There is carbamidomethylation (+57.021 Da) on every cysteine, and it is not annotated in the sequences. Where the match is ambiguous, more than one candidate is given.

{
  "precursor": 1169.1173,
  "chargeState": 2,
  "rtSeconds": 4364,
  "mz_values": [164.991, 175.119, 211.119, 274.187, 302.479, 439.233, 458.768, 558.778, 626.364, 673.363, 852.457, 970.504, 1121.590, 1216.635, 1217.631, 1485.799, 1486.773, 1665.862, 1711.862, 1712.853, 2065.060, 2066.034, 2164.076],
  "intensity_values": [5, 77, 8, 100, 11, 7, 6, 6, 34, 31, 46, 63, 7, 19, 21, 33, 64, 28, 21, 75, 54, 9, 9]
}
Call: GLLDARPEPTAPAFVENGVEVR - very likely, 90%
Modifications: none
Molecular formula: C103H165N29O33
Share of listed intensity explained: 49%
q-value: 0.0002
Measured neutral mass: 2336.220 Da
Assigned peaks:
175.119 → y1
274.187 → y2
626.364 → b6
673.363 → y6
852.457 → b8
1121.590 → b11
1216.635 → y11
1217.631 → y11 iso1
1711.862 → y16

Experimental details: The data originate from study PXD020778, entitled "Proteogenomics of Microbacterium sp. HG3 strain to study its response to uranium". Source species: Microbacterium sp. Experimental condition: strain: HG3. Protease used: trypsin. The instrument in this experiment was Q Exactive HF.